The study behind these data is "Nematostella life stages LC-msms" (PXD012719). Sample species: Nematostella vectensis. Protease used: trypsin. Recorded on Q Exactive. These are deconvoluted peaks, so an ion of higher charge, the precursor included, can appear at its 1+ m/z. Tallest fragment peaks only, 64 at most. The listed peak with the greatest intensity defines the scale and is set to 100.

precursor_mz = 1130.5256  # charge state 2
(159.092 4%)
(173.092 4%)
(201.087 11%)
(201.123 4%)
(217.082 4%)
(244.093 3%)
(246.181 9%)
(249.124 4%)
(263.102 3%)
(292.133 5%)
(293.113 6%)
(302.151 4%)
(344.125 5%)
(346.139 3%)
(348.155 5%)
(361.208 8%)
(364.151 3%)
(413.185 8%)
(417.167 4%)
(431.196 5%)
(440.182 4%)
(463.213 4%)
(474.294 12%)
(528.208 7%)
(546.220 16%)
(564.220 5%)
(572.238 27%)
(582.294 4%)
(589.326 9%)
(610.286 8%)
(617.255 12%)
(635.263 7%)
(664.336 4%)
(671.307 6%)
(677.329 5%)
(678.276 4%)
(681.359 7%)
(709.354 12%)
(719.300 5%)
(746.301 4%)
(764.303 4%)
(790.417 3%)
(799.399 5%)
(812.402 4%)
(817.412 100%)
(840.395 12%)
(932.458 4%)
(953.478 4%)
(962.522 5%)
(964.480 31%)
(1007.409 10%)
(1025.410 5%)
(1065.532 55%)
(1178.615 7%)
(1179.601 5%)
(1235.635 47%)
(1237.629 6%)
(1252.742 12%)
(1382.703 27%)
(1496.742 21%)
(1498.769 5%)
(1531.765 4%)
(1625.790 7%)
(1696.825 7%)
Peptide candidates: {"EAFTDAENFGITFPMDLDVK": 0.99}
Mods: none
Elemental formula: C102H150N22O34S
Precursor mass error: -1.7 ppm
Bonds covered: 15 of 19
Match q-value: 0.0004
Source protein: Phospholipid scramblase (NEMVEDRAFT_v1g194606, A7SXP9)
Protein's organism: Nematostella vectensis
Observed mass: 2259.037 Da
Order taken from the database: E1-A2, T4-D5, P14-M15, V19-K20
Identified fragments: 173.092 a2; 201.087 b2; 217.082 int(TD); 244.093 int(EN); 246.181 y2; 249.124 int(FT); 344.125 int(PMD); 346.139 int(FTD-H2O); 348.155 b3; 361.208 y3; 364.151 int(FTD); 431.196 b4-H2O; 474.294 y4; 546.220 b5-H2O; 572.238 int(PMDLD); 589.326 y5; 617.255 b6-H2O; 635.263 b6; 671.307 int(PMDLDV); 746.301 b7-H2O; 764.303 b7; 799.399 y7-H2O; 817.412 y7; 840.395 y15-NH3++; 964.480 y8; 1007.409 b9-H2O; 1025.410 b9; 1065.532 y9; 1178.615 y10; 1235.635 y11; 1382.703 y12; 1496.742 y13; 1625.790 y14; 1696.825 y15